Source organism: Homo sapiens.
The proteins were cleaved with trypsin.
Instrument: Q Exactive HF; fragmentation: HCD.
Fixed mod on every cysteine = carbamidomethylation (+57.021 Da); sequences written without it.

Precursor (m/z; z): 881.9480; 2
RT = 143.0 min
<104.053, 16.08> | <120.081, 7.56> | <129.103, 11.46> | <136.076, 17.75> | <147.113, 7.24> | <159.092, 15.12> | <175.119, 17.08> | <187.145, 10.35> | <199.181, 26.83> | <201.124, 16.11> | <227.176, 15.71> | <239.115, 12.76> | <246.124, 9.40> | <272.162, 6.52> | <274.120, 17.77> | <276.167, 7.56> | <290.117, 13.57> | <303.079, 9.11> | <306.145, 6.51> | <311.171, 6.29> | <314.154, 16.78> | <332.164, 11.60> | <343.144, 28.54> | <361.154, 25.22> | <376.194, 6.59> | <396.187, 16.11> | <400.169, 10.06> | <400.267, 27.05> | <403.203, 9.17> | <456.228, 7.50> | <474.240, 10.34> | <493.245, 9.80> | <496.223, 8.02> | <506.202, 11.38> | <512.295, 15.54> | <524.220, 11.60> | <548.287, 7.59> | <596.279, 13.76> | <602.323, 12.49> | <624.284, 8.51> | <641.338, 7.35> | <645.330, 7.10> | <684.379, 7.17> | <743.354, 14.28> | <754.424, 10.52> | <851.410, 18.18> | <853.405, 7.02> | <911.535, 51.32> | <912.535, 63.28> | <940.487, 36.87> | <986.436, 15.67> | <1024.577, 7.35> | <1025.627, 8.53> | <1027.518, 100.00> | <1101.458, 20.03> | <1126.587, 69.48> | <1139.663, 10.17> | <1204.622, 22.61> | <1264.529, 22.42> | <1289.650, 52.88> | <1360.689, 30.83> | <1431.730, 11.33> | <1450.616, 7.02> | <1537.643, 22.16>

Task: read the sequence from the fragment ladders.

The precursor, m/z 881.9480 with charge state 2+, has neutral mass 1761.881 Da.

y series, read from the C-terminus, beginning at water plus a proton (19.018):
y1 175.119: +156.101 = R
y2 276.167: +101.048 = T
y4 512.295: +236.128 = a gap consistent with H + V
y5 641.338: +129.043 = E
y6 754.424: +113.086 = L/I
y(n) 940.487: +186.063 = a gap consistent with W, or A + D, or E + G
y(n) 1027.518: +87.031 = S
y(n) 1126.587: +99.069 = V
y(n) 1289.650: +163.063 = Y
y(n) 1360.689: +71.039 = A
y(n) 1431.730: +71.041 = A
MH+ minus the last y ion: 331.16 = a gap that this step does not resolve

b ladder (N-terminus first), start = proton (1.007):
b2 201.124: +200.117 = a gap consistent with L/I + S, or T + V
b3 332.164: +131.040 = M
b4 403.203: +71.039 = A
b5 474.240: +71.037 = A

Putting the steps together: <gap 200.117>MAAYVS<gap 186.063>LE<gap 236.128>TR. This is not a full sequence. Each L may be isoleucine.

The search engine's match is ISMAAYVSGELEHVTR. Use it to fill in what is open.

IS accounts for the 200.117 gap (calc. 200.116).
GE accounts for the 186.063 gap (calc. 186.064).
HV accounts for the 236.128 gap (calc. 236.127).
Total: 1761.872 Da calculated, 1761.881 Da from the precursor.

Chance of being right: 99%
Marked peaks:
imm(M) 104.053
imm(Y) 136.076
y1 175.119
b2 201.124
internal MAA 274.120
y2 276.167
internal SMA 290.117
internal AAY 306.145
b3-H2O 314.154
b3 332.164
internal SMAA 361.154
b4 403.203
b5-H2O 456.228
b5 474.240
y4 512.295
y5 641.338
y11²⁺ 645.330
y6 754.424
y8 940.487
y9 1027.518
y10 1126.587
y11 1289.650
y12 1360.689
y13 1431.730
Probable second peptide in the scan: LISWYDNEFGYSNR (2+), giving b2 227.176, y3 376.194, y5 596.279, y6 743.354, y8 986.436, y9 1101.458, y10 1264.529, y12 1537.643